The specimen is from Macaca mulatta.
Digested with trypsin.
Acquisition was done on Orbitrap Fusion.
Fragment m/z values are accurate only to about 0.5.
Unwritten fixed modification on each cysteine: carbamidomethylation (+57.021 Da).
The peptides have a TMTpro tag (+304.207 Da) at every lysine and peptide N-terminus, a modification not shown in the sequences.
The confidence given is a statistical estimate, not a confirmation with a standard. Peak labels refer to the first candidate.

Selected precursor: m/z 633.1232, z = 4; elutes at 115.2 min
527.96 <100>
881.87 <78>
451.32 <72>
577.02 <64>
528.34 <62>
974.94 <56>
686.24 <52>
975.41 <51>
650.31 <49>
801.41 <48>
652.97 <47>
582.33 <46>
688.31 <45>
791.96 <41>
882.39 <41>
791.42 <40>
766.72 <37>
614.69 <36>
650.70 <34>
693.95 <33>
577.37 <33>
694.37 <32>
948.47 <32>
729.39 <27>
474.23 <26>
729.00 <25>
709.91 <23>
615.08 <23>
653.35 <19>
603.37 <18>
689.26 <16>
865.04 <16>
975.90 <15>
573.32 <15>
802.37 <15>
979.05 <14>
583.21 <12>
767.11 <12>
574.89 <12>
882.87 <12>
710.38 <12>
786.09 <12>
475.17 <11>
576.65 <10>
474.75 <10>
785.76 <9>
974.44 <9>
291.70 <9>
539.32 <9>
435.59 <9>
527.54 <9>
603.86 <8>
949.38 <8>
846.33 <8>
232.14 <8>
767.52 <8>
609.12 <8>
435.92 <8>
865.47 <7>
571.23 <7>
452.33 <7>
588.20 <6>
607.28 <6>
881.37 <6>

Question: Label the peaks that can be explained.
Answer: 232.14 y2 +GR, 474.23 y4 +EL, 573.32 y5 +V, 688.31 y6 +D, 801.41 y7 +L, 948.47 y8 +F, 474.75 y8^2+, 865.47 b2 +KQ, 539.32 b4^2+ +IV, 574.89 b5^2+ +A, 603.37 b6^2+ +G, 652.97 b7^2+ +V, 709.91 b8^2+ +N, 791.96 b9^2+ +Y, 865.04 b10^2+ +F, 979.05 b12^2+ +LD, 689.26 y6 iso1, 802.37 y7 iso1, 949.38 y8 iso1

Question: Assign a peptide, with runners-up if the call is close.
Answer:
1) KQIVAGVNYFLDVELGR (0.99)

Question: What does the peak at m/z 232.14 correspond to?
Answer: m/z: 232.14 | Ion: y2 | Description: the last 2 residues (GR), charge 1+

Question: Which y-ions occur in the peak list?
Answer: y2, y4, y5, y6, y7 and y8.

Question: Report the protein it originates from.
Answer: Cystatin-C (CST3, O19092), residues 80 to 96.

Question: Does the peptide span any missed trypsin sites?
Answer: 1 in total, after K1.